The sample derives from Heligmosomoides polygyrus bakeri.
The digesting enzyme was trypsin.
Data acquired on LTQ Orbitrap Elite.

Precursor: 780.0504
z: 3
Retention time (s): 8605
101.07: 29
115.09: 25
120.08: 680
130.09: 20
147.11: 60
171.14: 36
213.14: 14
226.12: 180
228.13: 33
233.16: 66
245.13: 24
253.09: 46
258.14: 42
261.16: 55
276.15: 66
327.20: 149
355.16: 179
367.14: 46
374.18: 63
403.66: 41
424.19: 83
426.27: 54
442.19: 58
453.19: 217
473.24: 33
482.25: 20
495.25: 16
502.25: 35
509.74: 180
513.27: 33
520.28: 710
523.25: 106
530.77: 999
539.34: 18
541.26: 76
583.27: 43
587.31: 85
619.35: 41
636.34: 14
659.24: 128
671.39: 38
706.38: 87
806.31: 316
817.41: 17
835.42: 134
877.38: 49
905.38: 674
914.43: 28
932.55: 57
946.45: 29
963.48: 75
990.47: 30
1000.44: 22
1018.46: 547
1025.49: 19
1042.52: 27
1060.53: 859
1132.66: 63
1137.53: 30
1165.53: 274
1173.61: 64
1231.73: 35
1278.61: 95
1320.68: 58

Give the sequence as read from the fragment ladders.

From precursor m/z 780.0504 and charge 3+, the neutral mass comes to 2337.129 Da.

y-ion ladder, read starting at the C-terminus, from H2O plus a proton (19.018):
y1 147.11: +128.09 = K
y2 276.15: +129.04 = E
y4 520.28: +244.13 = a mass that would fit F + P, or L/I + M
y5 619.35: +99.07 = V
y6 706.38: +87.03 = S
y7 835.42: +129.04 = E
y8 963.48: +128.06 = Q
y9 1060.53: +97.05 = P
y10 1173.61: +113.08 = L/I
y11 1320.68: +147.07 = F
Step from the last y ion to MH+: 1017.46 = an unassigned stretch

b ions, from the N-terminus, starting at a proton (1.007):
b2 253.09: +252.08 = a mass that would fit D + H
b3 367.14: +114.05 = N
b5 659.24: +292.10 = a mass that would fit E + Y
b6 806.31: +147.07 = F
b7 905.38: +99.07 = V
b8 1018.46: +113.08 = L/I
b9 1165.53: +147.07 = F
b10 1278.61: +113.08 = L/I

That gives [252.08]N[292.10]FVLFLPQESV[244.13]EK; these steps do not settle the rest. Each L may be isoleucine.

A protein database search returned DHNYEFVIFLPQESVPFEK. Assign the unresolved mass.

DH accounts for the 252.08 gap (calc. 252.086).
YE accounts for the 292.10 gap (calc. 292.106).
PF accounts for the 244.13 gap (calc. 244.121).
Whole peptide: calculated 2337.132 Da, measured 2337.129.

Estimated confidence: very strong, 99%
Explained peaks: 530.77 = y9(2+), 1060.53 = y9, 520.28 = y4, 120.08 = imm(F), 905.38 = b7, 1018.46 = b8, 806.31 = b6, 1165.53 = b9, 453.19 = b7(2+), 226.12 = int PQ, 509.74 = b8(2+), 355.16 = int PQE, 835.42 = y7, 659.24 = b5, 1278.61 = b10, 706.38 = y6, 587.31 = y10(2+), 541.26 = int PQESV, 963.48 = y8, 233.16 = int IF-CO, 276.15 = y2, 1173.61 = y10, 147.11 = y1, 442.19 = int PQES, 1320.68 = y11, 261.16 = int IF, 877.38 = a7, 367.14 = b3, 253.09 = b2, 583.27 = b9(2+), 619.35 = y5, 403.66 = b6(2+), 473.24 = y8-H2O(2+), 990.47 = a8, 1137.53 = a9, 101.07 = imm(Q), 946.45 = y8-NH3, 1042.52 = y9-H2O, 245.13 = int PF, 1000.44 = b8-H2O, 130.09 = y1-NH3, 817.41 = y7-H2O